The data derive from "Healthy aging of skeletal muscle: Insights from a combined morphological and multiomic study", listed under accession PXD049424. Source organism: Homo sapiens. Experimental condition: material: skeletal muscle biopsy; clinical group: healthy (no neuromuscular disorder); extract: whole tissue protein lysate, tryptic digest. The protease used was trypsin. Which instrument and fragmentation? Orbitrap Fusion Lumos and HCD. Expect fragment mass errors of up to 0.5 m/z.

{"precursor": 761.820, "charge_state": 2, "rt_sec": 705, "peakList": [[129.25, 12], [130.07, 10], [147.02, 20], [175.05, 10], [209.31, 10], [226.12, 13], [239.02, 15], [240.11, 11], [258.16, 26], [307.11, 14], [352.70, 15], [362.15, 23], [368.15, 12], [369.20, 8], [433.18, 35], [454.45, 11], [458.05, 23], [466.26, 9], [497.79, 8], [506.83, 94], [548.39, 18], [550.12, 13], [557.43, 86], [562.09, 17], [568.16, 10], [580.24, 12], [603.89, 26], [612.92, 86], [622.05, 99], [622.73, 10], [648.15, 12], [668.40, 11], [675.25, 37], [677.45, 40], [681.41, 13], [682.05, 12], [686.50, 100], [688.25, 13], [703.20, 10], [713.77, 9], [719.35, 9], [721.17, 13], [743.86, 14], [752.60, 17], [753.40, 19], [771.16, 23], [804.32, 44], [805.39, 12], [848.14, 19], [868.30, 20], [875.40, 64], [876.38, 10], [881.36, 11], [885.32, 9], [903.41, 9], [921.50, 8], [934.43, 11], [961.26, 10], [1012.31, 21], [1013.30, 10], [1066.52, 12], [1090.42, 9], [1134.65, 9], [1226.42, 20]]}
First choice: C[Trioxidation]EETHAELEASQK
ID confidence: probable
Backbone bonds with an ion: 11 of 12; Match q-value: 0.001; Order taken from the database: S11-Q12
Fragment matches: y1 at 147.02 | y3 at 362.15 | y4 at 433.18 | y5 at 562.09 | y6 at 675.25 | y7 at 804.32 | y8 at 875.40 | y9 at 1012.31 | y9^2+ at 506.83 | y10^2+ at 557.43 | y11^2+ at 622.05 | y12^2+ at 686.50 | b5 at 648.15 | b7 at 848.14 | b8 at 961.26 | b9 at 1090.42 | y11-H2O^2+ at 612.92 | y12-H2O^2+ at 677.45 | precursor-H2O^2+ at 752.60 | y7 isotope at 805.39 | y8 isotope at 876.38 | y9 isotope at 1013.30